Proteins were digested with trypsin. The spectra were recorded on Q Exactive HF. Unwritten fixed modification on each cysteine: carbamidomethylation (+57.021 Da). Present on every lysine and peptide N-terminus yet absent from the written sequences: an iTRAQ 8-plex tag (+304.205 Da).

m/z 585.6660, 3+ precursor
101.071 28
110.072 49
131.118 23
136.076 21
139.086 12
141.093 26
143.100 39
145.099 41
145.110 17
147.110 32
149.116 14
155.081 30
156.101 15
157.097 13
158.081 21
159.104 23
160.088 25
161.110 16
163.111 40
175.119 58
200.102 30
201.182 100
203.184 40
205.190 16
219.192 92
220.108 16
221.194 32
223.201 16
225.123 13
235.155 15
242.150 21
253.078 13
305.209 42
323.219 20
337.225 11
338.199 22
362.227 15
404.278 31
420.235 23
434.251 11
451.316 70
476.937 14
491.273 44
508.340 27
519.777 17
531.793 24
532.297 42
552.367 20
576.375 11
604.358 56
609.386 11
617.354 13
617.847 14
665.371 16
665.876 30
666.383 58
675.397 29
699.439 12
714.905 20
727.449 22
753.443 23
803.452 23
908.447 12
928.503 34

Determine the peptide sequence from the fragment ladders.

Precursor neutral mass is 1753.976 Da (m/z 585.6660, charge state 3+).

y series, C-terminal end first, starting from the mass of water plus a proton (19.018):
y1 451.316: +432.298 = K(+304.21)
y2 508.340: +57.024 = G
y3 609.386: +101.046 = T
y5 753.443: +144.057 = a gap that fits G + S (order open)
Beyond the last y ion, up to the whole peptide (MH+): 1001.54 = unidentified residues

b series, N-terminal residue first, counted from a proton (1.007):
b1 420.235: +419.228 = D with the terminal +304.21
b2 491.273: +71.038 = A
b3 604.358: +113.085 = L/I
b4 675.397: +71.039 = A
b5 803.452: +128.055 = Q

The complement of y 753.443 lies 199.10 from b 803.452: a gap that fits A + Q (order open)

From these steps alone: DALAQ(199.10 Da)(144.057 Da)TGK. L stands for leucine or isoleucine, which have the same mass.

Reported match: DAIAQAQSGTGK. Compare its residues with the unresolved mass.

199.10: AQ, 199.096 by calculation
144.057: SG, 144.053 by calculation
The peptide's calculated mass is 1753.978 Da.

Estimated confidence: very strong, 99%
Matched peaks: 451.32 y1 | 508.34 y2 | 609.39 y3 | 753.44 y5 | 420.24 b1 | 491.27 b2 | 604.36 b3 | 675.40 b4 | 803.45 b5 | 531.79 y8-H2O 2+ | 101.07 imm Q | 305.21 cleaved tag